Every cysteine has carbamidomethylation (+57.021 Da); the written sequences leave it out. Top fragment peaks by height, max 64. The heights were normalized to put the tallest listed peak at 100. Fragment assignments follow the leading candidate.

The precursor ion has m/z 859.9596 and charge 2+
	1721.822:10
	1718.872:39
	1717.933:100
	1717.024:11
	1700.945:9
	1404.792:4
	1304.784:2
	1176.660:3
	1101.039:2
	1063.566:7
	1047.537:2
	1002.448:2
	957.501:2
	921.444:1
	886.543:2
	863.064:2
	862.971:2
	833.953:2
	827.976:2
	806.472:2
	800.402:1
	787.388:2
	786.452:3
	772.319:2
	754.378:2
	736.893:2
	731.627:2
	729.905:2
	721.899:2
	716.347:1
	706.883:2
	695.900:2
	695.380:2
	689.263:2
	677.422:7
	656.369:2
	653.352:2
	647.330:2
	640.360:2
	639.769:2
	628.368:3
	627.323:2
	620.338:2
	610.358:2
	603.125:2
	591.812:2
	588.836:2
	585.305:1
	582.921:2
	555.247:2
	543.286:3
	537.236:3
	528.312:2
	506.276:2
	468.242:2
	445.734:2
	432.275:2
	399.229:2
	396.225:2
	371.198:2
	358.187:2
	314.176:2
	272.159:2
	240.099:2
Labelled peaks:
b3 314.176
b5 543.286
y10²⁺ 588.836
b6 656.369
y6 677.422
y13-H2O²⁺ 729.905
y14-H2O²⁺ 786.452
y7 806.472
y9 1063.566
y10 1176.660
Proposed sequence: ELATQIQEEAVKFGR [90%]
Formula: C75H123N21O25
Monoisotopic mass: 1717.8999 Da
Mass error: +2.8 ppm
Intensity explained: 11%
Cleavages seen: 5 of 14
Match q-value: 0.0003
Observed mass: 1717.905 Da
Order not fixed by the main ion series: E1-A3, T4-Q5, Q7-E8, A10-R15

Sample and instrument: Sample organism: Arabidopsis thaliana. Recorded for this sample: material: seedlings; time: 10 days; extract: anti-GFP immunoprecipitation. Enzymatic digestion was performed using trypsin. The fragmentation method was CID, and the measurements were made on timsTOF Pro.